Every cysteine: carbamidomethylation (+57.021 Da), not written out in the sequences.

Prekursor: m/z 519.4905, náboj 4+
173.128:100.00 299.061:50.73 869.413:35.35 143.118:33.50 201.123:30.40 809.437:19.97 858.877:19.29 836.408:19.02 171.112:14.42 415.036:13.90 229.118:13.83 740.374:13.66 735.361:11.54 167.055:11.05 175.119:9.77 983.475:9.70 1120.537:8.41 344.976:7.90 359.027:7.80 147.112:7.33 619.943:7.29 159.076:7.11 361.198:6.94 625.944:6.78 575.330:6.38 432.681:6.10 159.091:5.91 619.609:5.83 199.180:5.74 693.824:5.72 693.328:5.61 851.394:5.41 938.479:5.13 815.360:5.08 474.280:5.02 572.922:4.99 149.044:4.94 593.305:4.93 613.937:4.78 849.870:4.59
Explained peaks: 143.118 = internal-LG-CO, 159.076 = internal-GT, 159.091 = imm(W), 171.112 = internal-LG, 173.128 = a2, 175.119 = y1, 201.123 = b2, 361.198 = y2, 474.280 = y3, 572.922 = y13+++, 575.330 = y4, 693.328 = y10++, 693.824 = y10++ M+1, 735.361 = y5, 815.360 = y12++, 836.408 = y6, 849.870 = y13-H2O++, 858.877 = y13++, 983.475 = y7, 1120.537 = y8
Proposed sequence: SLGTSEDHQHFTCTIWR - 99%
Modified residues: only the fixed ones | Precursor error: +0.1 ppm | Share of listed intensity explained: 57% | Bonds covered: 12 of 16 | From protein: Myeloid-derived growth factor (MYDGF, Q969H8) | Residues: 80-96 | Protein's organism: Homo sapiens | Order taken from the database: S1-L2, G3-T4, E6-D7, H8-Q9

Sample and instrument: The sample material stems from Homo sapiens. Sample details: material: cultured cells; medium: RPMI 1640 with 10% fetal calf serum. Fragmentation was done with HCD.